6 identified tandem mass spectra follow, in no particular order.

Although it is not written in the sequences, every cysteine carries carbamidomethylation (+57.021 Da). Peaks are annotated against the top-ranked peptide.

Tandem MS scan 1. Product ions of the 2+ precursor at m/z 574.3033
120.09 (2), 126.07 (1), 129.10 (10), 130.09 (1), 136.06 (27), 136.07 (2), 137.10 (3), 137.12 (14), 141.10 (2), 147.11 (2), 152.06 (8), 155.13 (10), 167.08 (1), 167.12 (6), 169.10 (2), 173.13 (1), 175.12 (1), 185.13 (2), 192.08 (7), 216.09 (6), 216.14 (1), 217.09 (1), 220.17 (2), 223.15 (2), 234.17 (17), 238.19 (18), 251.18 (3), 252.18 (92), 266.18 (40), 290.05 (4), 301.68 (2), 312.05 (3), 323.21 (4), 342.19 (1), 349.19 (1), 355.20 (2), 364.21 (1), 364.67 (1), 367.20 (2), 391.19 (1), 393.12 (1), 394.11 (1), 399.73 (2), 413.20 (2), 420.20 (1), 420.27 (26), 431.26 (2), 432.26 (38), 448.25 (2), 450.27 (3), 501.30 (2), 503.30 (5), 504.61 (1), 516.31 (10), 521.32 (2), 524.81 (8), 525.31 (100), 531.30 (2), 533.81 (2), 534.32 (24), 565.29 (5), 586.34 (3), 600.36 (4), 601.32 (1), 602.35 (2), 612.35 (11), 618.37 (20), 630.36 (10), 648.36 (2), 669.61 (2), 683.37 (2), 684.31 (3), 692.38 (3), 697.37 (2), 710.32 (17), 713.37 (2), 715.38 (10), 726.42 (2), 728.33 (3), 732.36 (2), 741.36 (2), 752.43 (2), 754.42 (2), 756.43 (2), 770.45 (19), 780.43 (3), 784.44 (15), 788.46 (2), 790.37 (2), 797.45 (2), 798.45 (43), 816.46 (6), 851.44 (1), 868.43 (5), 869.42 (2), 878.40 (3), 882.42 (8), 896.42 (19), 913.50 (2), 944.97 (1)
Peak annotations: {"155.13": "y1 +K[Label:13C(6)15N(2)]", "252.18": "y2 +P", "323.21": "y3 +A", "420.27": "y4 +P", "521.32": "y5 +T", "618.37": "y6 +P", "882.42": "y8 +PS[Phospho]", "266.18": "b2 +R[Label:13C(6)15N(4)]V", "728.33": "b6", "364.67": "b6++", "413.20": "b7++ +P", "896.42": "b8 +A", "137.12": "y1-H2O", "234.17": "y2-H2O", "503.30": "y5-H2O", "600.36": "y6-H2O", "784.44": "y8-H3PO4", "432.26": "b4-H3PO4", "630.36": "b6-H3PO4", "710.32": "b6-H2O", "364.21": "b7-H3PO4++", "798.45": "b8-H3PO4", "399.73": "b8-H3PO4++", "448.25": "b9-H3PO4++", "238.19": "a2", "868.43": "a8", "525.31": "p-H3PO4++", "565.29": "p-H2O++", "141.10": "int. PA-CO", "169.10": "int. PA", "367.20": "int. PTPA", "869.42": "a8 isotope"}
Ranked matches:
  R[Label:13C(6)15N(4)]VPS[Phospho]PTPAPK[Label:13C(6)15N(2)]: high, 99%
Intensity explained: 68%

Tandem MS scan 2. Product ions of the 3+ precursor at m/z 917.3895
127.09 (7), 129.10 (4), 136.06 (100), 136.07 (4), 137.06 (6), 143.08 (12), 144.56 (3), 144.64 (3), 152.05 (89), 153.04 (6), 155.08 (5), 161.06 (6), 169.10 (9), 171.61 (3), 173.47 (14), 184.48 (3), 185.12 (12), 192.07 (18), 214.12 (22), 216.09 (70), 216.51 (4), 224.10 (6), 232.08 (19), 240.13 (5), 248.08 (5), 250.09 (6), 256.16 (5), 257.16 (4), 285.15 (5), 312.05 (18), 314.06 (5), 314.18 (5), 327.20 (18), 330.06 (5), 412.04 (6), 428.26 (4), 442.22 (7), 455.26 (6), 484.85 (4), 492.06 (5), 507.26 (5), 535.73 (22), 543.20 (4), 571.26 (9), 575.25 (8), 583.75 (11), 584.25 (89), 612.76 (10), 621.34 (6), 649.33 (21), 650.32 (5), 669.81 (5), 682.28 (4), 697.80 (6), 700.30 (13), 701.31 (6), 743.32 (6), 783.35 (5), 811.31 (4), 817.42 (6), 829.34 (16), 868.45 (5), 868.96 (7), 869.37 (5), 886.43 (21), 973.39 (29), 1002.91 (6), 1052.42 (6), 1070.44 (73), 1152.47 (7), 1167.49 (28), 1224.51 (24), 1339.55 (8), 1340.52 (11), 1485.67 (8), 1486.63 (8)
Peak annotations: {"185.12": "y1 +R[Label:13C(6)15N(4)]", "256.16": "y2 +A", "327.20": "y3 +A", "442.22": "y4 +D", "571.26": "y5 +E", "700.30": "y6 +E", "829.34": "y7 +E", "973.39": "y9 +GS", "1070.44": "y10 +P", "535.73": "y10++", "1167.49": "y11 +P", "584.25": "y11++", "1224.51": "y12 +G", "612.76": "y12++", "1339.55": "y13 +D", "143.08": "b2 +AA", "214.12": "b3 +A", "285.15": "b4 +A", "455.26": "b6 +GL", "649.33": "b8 +GH", "817.42": "b10 +PA", "1052.42": "y10-H2O", "575.25": "y11-H2O++", "886.43": "b11-H3PO4", "1485.67": "b18-H3PO4", "743.32": "b18-H3PO4++", "257.16": "a4", "621.34": "a8", "127.09": "int. PG-CO", "155.08": "int. PG", "169.10": "int. PA", "543.20": "int. PGGSED", "701.31": "y6 isotope"}
Ranked matches:
  AAAAGLGHPAS[Phospho]PGGSEDGPPGSEEEDAAR[Label:13C(6)15N(4)]: fairly high, 90%
  AAAAGLGHPASPGGS[Phospho]EDGPPGSEEEDAAR[Label:13C(6)15N(4)]: very low, 10%
Intensity explained: 50%

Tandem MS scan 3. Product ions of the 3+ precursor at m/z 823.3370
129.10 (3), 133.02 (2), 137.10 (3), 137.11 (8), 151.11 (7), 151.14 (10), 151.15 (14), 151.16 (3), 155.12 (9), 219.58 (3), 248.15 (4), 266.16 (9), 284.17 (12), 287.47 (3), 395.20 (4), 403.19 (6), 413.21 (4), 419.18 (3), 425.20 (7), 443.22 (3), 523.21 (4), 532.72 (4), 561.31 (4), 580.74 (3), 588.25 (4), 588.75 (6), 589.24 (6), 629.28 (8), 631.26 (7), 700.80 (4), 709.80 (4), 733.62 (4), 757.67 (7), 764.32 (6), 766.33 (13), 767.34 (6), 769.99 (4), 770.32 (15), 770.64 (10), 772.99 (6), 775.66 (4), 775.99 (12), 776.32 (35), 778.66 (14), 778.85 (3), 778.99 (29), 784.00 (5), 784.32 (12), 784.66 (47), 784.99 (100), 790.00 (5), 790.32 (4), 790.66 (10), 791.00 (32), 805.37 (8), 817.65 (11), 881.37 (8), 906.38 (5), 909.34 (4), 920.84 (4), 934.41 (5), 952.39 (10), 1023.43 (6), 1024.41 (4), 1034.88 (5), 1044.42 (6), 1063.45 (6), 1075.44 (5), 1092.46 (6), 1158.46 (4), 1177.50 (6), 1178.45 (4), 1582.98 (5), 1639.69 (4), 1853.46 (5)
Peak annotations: {"155.12": "y1 +K[Label:13C(6)15N(2)]", "284.17": "y2 +E", "413.21": "y3 +E", "629.28": "y5 +SE", "766.33": "y6 +H", "881.37": "y7 +D", "952.39": "y8 +A", "1023.43": "y9 +A", "425.20": "b3 +R[Label:13C(6)15N(4)]EE", "561.31": "b4 +K[Label:13C(6)15N(2)]", "805.37": "b6 +ED", "403.19": "b6++", "934.41": "b7 +E", "1063.45": "b8 +E", "1177.50": "b9 +N", "589.24": "b9++", "137.11": "y1-H2O", "266.16": "y2-H2O", "395.20": "y3-H2O", "1092.46": "y10-H3PO4", "580.74": "b9-NH3++", "631.26": "b10-NH3++", "709.80": "b12-H3PO4++", "790.66": "p-H3PO4+++", "817.65": "p-NH3+++", "767.34": "y6 isotope", "1024.41": "y9 isotope"}
Ranked matches:
  R[Label:13C(6)15N(4)]EEK[Label:13C(6)15N(2)]EDEENTS[Phospho]AADHSEEEK[Label:13C(6)15N(2)]: fairly high, 90%
  R[Label:13C(6)15N(4)]EEK[Label:13C(6)15N(2)]EDEENT[Phospho]SAADHSEEEK[Label:13C(6)15N(2)]: very low, 10%
Intensity explained: 28%

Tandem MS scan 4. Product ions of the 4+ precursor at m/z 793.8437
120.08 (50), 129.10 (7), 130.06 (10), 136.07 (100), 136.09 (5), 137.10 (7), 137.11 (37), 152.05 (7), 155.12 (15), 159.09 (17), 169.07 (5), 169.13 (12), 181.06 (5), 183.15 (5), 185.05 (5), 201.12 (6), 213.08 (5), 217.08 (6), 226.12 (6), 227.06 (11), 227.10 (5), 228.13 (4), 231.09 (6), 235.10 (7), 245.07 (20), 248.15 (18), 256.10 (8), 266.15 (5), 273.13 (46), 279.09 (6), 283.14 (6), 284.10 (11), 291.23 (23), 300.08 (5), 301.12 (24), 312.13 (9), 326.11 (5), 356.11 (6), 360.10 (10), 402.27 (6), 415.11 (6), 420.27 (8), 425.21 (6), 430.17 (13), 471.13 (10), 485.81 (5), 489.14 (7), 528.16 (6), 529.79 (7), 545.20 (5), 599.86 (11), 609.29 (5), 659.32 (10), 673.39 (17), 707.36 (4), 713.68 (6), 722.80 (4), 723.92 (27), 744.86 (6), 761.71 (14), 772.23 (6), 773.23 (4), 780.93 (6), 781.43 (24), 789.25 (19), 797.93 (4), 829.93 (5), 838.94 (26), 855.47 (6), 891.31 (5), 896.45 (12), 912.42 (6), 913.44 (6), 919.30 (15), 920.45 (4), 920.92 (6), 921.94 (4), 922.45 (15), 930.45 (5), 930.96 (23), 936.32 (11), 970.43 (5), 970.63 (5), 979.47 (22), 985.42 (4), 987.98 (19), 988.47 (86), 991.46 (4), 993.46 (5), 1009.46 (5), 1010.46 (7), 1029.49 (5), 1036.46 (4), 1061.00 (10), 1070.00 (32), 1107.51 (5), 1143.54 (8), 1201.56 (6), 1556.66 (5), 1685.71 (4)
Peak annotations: {"155.12": "y1 +K[Label:13C(6)15N(2)]", "291.23": "y2 +K[Label:13C(6)15N(2)]", "420.27": "y3 +E", "485.81": "y8++", "599.86": "y10++ +LD", "673.39": "y11++ +F", "723.92": "y12++ +T", "781.43": "y13++ +D", "838.94": "y14++ +D", "896.45": "y15++ +D", "301.12": "b2 +NW", "430.17": "b3 +E", "545.20": "b4 +D", "789.25": "b6 +ED", "936.32": "b7 +F", "137.11": "y1-H2O", "402.27": "y3-H2O", "829.93": "y14-H2O++", "930.96": "y16-H3PO4++", "988.47": "y17-H3PO4++", "1070.00": "y18-H3PO4++", "1143.54": "y19-H3PO4++", "284.10": "b2-NH3", "528.16": "b4-NH3", "772.23": "b6-NH3", "919.30": "b7-NH3", "273.13": "a2", "217.08": "int. DT", "227.06": "int. ED-H2O", "245.07": "int. ED", "248.15": "int. EK[Label:13C(6)15N(2)]-H2O", "266.15": "int. EK[Label:13C(6)15N(2)]", "279.09": "int. YD", "360.10": "int. DED", "489.14": "int. EDED", "120.08": "imm(F)", "136.07": "imm(Y)", "159.09": "imm(W)", "773.23": "b6-NH3 isotope"}
Ranked matches:
  NWEDEDFYDS[Phospho]DDDTFLDR[Label:13C(6)15N(4)]TGLIEK[Label:13C(6)15N(2)]K[Label:13C(6)15N(2)]: high, 99%
Intensity explained: 65%

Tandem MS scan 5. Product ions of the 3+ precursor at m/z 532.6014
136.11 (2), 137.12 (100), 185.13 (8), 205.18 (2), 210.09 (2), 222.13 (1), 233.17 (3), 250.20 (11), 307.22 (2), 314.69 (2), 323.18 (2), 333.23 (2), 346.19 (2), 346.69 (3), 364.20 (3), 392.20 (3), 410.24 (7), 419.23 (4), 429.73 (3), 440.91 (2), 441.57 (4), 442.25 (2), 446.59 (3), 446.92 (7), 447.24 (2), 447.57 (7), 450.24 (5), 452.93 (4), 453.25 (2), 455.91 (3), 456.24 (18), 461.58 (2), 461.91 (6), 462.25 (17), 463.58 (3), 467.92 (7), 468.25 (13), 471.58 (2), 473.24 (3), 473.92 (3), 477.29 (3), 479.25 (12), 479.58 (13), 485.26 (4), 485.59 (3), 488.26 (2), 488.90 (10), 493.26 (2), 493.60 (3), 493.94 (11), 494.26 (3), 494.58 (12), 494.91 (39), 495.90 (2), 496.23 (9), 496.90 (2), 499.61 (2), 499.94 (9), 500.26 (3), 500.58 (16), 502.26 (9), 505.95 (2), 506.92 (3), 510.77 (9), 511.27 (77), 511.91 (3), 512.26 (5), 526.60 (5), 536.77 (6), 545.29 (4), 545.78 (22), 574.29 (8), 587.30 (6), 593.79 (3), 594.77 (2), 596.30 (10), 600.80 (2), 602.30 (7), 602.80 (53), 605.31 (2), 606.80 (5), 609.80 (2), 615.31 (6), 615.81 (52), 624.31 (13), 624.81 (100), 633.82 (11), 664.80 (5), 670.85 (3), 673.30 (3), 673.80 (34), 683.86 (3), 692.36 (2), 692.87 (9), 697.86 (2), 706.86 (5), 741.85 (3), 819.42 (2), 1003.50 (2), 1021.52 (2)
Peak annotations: {"185.13": "y1 +R[Label:13C(6)15N(4)]", "410.24": "y3 +PQ", "419.23": "y7++", "1021.52": "y9 +PS", "511.27": "y9++", "594.77": "y10++ +S[Phospho]", "673.80": "y12++ +GT", "741.85": "y13++ +K[Label:13C(6)15N(2)]", "494.91": "y13+++", "250.20": "b2 +LK[Label:13C(6)15N(2)]", "307.22": "b3 +G", "502.26": "y9-H2O++", "545.78": "y10-H3PO4++", "596.30": "y11-H3PO4++", "624.81": "y12-H3PO4++", "664.80": "y12-H2O++", "692.87": "y13-H3PO4++", "233.17": "b2-NH3", "477.29": "b5-H3PO4", "499.94": "p-H3PO4+++", "526.60": "p-H2O+++"}
Ranked matches:
  LK[Label:13C(6)15N(2)]GTS[Phospho]PSSSSR[Label:13C(6)15N(4)]PQR[Label:13C(6)15N(4)]: high, 98%
Intensity explained: 39%

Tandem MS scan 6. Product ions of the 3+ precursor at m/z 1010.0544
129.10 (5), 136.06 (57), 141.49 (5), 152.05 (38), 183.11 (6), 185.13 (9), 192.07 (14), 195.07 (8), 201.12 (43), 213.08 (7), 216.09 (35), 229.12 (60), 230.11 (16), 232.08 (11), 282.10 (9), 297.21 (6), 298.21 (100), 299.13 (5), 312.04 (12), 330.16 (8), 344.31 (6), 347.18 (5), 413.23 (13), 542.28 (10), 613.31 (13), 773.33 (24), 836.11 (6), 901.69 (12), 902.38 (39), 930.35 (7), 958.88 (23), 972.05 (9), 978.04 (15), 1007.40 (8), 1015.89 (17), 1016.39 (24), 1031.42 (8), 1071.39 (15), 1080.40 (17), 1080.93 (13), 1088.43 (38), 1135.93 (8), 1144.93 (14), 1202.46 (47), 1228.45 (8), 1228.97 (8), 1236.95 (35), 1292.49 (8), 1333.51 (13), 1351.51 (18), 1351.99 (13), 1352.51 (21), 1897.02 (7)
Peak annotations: {"185.13": "y1 +R[Label:13C(6)15N(4)]", "298.21": "y2 +L", "413.23": "y3 +D", "542.28": "y4 +E", "613.31": "y5 +A", "773.33": "y6 +C", "902.38": "y7 +E", "1031.42": "y8 +E", "1088.43": "y9 +G", "1202.46": "y10 +N", "1333.51": "y11 +M", "930.35": "y15++", "958.88": "y16++ +G", "1015.89": "y17++ +N", "1080.40": "y18++ +E", "1144.93": "y19++ +E", "229.12": "b2 +VE", "330.16": "b3 +T", "1007.40": "y17-NH3++", "1135.93": "y19-H2O++", "1236.95": "y21-H3PO4++", "1351.51": "y23-H3PO4++", "1071.39": "b10-H3PO4", "201.12": "a2", "230.11": "int. TQ", "1016.39": "y17++ isotope", "1351.99": "y23-H3PO4++ isotope", "1352.51": "y23-H3PO4++ 2nd isotope"}
Ranked matches:
  VETQS[Phospho]DEENGR[Label:13C(6)15N(4)]ACEMNGEECAEDLR[Label:13C(6)15N(4)]: high, 98%
Intensity explained: 68%

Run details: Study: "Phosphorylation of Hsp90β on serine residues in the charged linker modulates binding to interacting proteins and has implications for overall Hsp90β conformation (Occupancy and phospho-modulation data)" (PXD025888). Sampled organism(s): Homo sapiens. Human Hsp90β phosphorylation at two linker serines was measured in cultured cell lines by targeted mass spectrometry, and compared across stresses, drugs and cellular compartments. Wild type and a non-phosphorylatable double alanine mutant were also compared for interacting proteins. Analysis was carried out on Orbitrap Fusion.